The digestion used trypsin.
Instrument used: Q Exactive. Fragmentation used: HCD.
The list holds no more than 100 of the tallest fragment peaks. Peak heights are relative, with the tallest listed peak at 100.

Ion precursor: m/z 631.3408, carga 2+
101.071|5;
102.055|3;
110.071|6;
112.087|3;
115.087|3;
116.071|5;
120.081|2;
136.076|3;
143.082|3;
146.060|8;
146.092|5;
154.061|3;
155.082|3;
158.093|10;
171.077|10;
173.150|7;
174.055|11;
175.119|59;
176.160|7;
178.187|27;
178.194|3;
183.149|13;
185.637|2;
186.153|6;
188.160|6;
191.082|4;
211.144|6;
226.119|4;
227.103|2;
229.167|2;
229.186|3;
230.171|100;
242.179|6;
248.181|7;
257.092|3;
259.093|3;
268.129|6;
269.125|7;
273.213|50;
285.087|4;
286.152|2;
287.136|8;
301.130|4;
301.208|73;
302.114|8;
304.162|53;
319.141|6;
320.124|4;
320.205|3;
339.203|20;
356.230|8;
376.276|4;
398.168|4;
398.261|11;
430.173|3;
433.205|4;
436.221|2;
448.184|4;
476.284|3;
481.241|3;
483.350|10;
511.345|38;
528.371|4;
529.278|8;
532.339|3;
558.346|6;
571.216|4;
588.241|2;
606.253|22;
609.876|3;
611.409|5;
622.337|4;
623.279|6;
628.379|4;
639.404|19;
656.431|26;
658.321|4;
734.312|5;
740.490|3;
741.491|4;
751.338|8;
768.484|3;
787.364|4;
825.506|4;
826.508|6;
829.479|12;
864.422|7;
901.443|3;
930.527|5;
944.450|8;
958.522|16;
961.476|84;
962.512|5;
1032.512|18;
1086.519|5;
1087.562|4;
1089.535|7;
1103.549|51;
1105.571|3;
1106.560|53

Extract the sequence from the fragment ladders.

With m/z 631.3408 and charge 2+, the precursor has a neutral mass of 1260.667 Da.

Take water plus a proton (19.018) as the start and read the y series from the C-terminus:
y1 175.119: +156.101 = R
y2 304.162: +129.043 = E
y3 433.205: +129.043 = E
y4 623.279: +190.074 = W(+3.99)
y5 751.338: +128.059 = Q
y6 864.422: +113.084 = L/I
y7 961.476: +97.054 = P
Intact peptide (MH+) less the final y ion: 300.20 = A with the terminal +229.16

Here is the b series, read from the N-terminus and starting from a proton (1.007):
b1 301.208: +300.201 = A with the terminal +229.16
b2 398.261: +97.053 = P
b3 511.345: +113.084 = L/I
b4 639.404: +128.059 = Q
b5 829.479: +190.075 = W(+3.99)
b6 958.522: +129.043 = E
b7 1087.562: +129.040 = E
(MH+ - H2O) less the final b ion: 156.10 = R

It matches [TMT6plex]-APIQW[Trp->Kynurenin]EER, which is 1260.667 Da by calculation. The ladders do not distinguish L from I.

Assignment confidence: 0.90
Peak annotations: 101.07 [imm(Q)] | 102.06 [imm(E)] | 112.09 [imm(R-NH3)] | 158.09 [y1-NH3] | 175.12 [y1] | 183.15 [int PI-CO] | 211.14 [int PI] | 230.17 [whole tag] | 259.09 [int EE] | 273.21 [a1] | 286.15 [y2-H2O] | 287.14 [y2-NH3] | 301.21 [b1] | 302.11 [int W[Trp->Kynurenin]E-H2O] | 304.16 [y2] | 319.14 [int QW[Trp->Kynurenin]] | 320.12 [int W[Trp->Kynurenin]E] | 339.20 [int PIQ] | 398.26 [b2] | 430.17 [int QW[Trp->Kynurenin]E-H2O] | 433.21 [y3] | 448.18 [int QW[Trp->Kynurenin]E] | 481.24 [y7 2+] | 483.35 [a3] | 511.35 [b3] | 529.28 [int PIQW[Trp->Kynurenin]] | 606.25 [y4-NH3] | 611.41 [a4] | 622.34 [parent-H2O 2+] | 623.28 [y4] | 639.40 [b4] | 658.32 [int PIQW[Trp->Kynurenin]E] | 734.31 [y5-NH3] | 751.34 [y5] | 787.36 [int PIQW[Trp->Kynurenin]EE] | 829.48 [b5] | 864.42 [y6] | 930.53 [a6] | 944.45 [y7-NH3] | 958.52 [b6] | 961.48 [y7] | 1087.56 [b7]